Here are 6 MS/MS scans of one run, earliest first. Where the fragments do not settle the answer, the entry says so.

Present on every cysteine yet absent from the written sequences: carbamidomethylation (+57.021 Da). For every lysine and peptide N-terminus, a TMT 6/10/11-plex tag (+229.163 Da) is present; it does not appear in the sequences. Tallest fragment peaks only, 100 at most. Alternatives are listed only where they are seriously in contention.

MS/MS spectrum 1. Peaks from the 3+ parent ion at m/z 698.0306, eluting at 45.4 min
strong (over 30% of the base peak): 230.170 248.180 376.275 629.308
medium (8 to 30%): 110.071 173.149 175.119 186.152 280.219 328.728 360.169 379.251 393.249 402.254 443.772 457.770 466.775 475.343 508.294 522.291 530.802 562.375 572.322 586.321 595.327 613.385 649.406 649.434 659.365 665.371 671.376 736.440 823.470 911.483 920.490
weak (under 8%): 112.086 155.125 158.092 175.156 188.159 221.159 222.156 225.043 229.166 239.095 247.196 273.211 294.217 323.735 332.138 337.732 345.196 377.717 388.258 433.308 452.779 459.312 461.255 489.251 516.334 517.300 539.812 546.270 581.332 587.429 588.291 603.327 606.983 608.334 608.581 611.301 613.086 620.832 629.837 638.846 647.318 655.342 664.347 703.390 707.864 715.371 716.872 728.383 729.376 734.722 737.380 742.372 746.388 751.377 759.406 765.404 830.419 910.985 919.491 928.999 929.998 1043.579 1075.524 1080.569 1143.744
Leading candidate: KS[+79.9663]EEEQSSSSVK, firm
Explained peaks:
230.170,cleaved tag
376.275,y1
328.728,b2-H3PO4++
665.371,prec-H3PO4+++
522.291,b5-H3PO4++
736.440,y5
586.321,b6-H3PO4++
562.375,y3
823.470,y6
393.249,b3-H3PO4++
457.770,b4-H3PO4++
475.343,y2
649.406,y4
294.217,b1++
629.837,b7-H3PO4++
587.429,b1
716.872,b9-H3PO4++
377.717,b2++
1043.579,b5-H3PO4
1080.569,y8

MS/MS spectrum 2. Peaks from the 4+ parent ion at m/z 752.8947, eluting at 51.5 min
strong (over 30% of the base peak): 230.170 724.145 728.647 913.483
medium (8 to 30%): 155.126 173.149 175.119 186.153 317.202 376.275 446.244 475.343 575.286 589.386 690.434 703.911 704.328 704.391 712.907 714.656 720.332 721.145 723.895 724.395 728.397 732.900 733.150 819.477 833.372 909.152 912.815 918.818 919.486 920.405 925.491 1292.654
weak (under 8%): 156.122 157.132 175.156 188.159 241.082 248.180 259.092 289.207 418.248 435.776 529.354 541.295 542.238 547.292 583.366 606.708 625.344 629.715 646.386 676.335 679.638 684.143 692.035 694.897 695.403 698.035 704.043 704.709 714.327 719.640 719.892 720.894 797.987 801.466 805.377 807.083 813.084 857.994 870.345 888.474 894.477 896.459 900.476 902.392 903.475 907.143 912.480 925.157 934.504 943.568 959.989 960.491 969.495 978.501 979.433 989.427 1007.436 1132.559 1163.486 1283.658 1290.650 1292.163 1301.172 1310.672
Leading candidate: SEEEQ[+0.9840]S[+79.9663]SSSVKKDETNVK, good
Explained peaks:
230.170,cleaved tag
728.647,prec-H3PO4++++ isotope
376.275,y1
728.397,prec-H3PO4++++
704.328,b4
575.286,b3
833.372,b5
819.477,y5
446.244,b2
475.343,y2
317.202,b1
589.386,y3
690.434,y4
934.504,y6
583.366,y9+++
418.248,a2
646.386,y7++
547.292,a3
289.207,a1
676.335,a4
801.466,y5-H2O
1163.486,b9-H3PO4
989.427,b7-H3PO4
805.377,a5
902.392,b6-H3PO4

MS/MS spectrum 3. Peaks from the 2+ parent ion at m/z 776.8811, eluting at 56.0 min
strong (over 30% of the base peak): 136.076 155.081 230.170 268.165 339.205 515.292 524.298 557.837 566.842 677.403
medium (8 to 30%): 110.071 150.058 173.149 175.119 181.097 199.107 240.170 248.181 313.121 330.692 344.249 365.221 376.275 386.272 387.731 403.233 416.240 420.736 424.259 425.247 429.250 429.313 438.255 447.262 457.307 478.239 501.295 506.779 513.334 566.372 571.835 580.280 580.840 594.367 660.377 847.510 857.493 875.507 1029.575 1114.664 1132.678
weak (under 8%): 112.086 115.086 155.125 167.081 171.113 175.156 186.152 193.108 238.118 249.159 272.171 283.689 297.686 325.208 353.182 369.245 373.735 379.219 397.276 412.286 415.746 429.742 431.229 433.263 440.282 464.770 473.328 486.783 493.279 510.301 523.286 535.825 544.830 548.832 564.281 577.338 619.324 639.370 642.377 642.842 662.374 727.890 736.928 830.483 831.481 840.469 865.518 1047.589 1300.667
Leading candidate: RAHT[+79.9663]PTPGIYM, firm
Explained peaks:
677.403,b4-H3PO4
136.076,imm. Y
230.170,cleaved tag
515.292,b8-H3PO4++
268.165,int(PGI)
110.071,imm. H
386.272,b1
438.255,b6-H3PO4++
594.367,b3
313.121,y2
566.372,a3
875.507,b6-H3PO4
387.731,b5-H3PO4++
571.835,b9-H3PO4++
457.307,b2
429.313,a2
580.280,y5
478.239,b6-H2O++
1029.575,b8-H3PO4
150.058,y1
577.338,b3-NH3
431.229,int(PGIY)
564.281,b8++
440.282,b2-NH3
353.182,int(PTPG)
727.890,prec-H3PO4++
112.086,imm. R-NH3
486.783,b7-H3PO4++

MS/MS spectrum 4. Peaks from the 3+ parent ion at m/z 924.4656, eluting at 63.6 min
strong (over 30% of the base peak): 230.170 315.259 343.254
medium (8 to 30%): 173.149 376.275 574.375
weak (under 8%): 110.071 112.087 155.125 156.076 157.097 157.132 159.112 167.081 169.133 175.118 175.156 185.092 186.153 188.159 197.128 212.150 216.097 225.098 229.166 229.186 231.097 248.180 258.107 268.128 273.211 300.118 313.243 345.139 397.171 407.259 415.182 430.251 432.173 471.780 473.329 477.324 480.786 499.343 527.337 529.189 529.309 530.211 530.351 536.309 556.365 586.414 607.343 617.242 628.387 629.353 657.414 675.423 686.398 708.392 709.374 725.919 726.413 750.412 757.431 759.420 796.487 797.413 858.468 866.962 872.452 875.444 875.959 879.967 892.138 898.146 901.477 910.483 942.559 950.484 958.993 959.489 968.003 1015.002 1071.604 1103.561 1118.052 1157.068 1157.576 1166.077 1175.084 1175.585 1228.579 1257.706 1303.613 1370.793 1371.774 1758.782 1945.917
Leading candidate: IPSTEN[+0.9840]S[+79.9663]SQEISVEERTPTK, tentative or IPSTENSSQEISVEERT[+79.9663]PTK as its M+1 isotope, speculative
Explained peaks for the leading candidate:
230.170,cleaved tag
315.259,a1
343.254,b1
574.375,y3
376.275,y1
901.477,y14-H3PO4++
872.452,b6
959.489,y15-H3PO4++ isotope
657.414,y4-H2O
1166.077,y19-H3PO4++
471.780,y6-H2O++
1257.706,y9-H2O
757.431,b5
958.993,y15-H3PO4++
629.353,y9-H2O++
477.324,y2
415.182,int(PSTE)
530.211,int(PSTEN[+0.9840])
675.423,y4
1071.604,y7-H2O
407.259,y5-H2O++
866.962,y13++
480.786,y6++
942.559,y6-H2O
759.420,y11++
1370.793,y10-H2O
750.412,y11-H2O++
628.387,b4
345.139,int(SQE)
556.365,y3-H2O
527.337,b3
499.343,a3
1371.774,y10-NH3
112.087,imm. R-NH3

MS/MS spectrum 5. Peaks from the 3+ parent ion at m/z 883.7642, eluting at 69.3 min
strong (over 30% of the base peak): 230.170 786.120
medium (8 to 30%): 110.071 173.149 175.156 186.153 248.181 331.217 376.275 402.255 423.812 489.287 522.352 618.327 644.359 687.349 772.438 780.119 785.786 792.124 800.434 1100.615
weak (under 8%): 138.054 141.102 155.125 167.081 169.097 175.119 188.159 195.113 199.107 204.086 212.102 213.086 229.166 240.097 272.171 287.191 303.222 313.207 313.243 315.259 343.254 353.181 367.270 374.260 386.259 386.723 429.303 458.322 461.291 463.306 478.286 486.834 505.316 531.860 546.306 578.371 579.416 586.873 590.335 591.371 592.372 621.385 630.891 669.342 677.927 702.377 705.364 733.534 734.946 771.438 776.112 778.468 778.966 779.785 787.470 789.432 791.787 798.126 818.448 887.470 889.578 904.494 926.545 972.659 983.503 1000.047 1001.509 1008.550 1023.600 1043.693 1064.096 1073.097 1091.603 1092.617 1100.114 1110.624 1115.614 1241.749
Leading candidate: TASESIS[+79.9663]NLS[+79.9663]EAGS[+79.9663]IKK, good
Explained peaks:
230.170,cleaved tag
376.275,y1
687.349,b5-H2O
331.217,b1
402.255,b2
522.352,y6-H3PO4++
489.287,b3
618.327,b4
800.434,b6-H2O
423.812,y3++
972.659,y5-H3PO4
1001.509,b8-H3PO4
733.534,y2
367.270,y2++
486.834,y5-H3PO4++
887.470,b7-H3PO4
303.222,a1
458.322,y4-H3PO4++
586.873,y7-H3PO4++
1043.693,y6-H3PO4
374.260,a2
590.335,a4
705.364,b5
818.448,b6
461.291,a3

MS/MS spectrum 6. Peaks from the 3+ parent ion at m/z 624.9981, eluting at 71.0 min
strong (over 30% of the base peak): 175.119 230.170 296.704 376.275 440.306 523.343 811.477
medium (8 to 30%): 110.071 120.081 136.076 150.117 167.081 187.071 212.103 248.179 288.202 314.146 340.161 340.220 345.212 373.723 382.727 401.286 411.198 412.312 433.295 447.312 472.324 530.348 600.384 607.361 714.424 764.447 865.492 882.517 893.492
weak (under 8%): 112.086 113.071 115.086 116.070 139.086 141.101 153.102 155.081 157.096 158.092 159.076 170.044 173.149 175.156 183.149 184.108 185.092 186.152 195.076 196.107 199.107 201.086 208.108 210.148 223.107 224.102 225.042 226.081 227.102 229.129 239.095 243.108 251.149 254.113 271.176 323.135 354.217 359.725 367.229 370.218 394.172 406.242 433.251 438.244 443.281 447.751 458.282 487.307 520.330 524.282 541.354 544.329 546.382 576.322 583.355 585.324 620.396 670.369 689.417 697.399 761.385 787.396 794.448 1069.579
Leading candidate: PLT[+79.9663]PSGEAPNQALLR, firm
Explained peaks:
523.343,b3-H3PO4
230.170,cleaved tag
811.477,y7
175.119,y1
440.306,b2
714.424,y6
412.312,a2
472.324,y4
411.198,int(APNQ)
882.517,y8
764.447,b6-H3PO4
401.286,y3
600.384,y5
893.492,b7-H3PO4
340.161,int(PNQ)
865.492,y8-NH3
288.202,y2
314.146,int(NQA)
697.399,y6-NH3
158.092,y1-NH3
271.176,y2-NH3
620.396,b4-H3PO4
787.396,b5-H2O
406.242,y7++
583.355,y5-NH3
524.282,int(PNQAL)
112.086,imm. R-NH3
433.251,y8-NH3++
794.448,y7-NH3

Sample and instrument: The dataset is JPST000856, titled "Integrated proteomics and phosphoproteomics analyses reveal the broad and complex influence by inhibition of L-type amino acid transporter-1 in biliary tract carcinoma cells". The sample comes from Homo sapiens. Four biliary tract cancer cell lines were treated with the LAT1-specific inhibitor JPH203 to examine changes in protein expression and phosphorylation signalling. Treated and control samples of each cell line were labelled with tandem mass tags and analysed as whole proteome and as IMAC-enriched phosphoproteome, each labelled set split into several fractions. Sample details: strain: HuCCT1; material: biliary tract cancer cells; extract: IMAC phosphopeptide enrichment. Enzymatic digestion was performed using trypsin. Analysis was carried out on Q Exactive.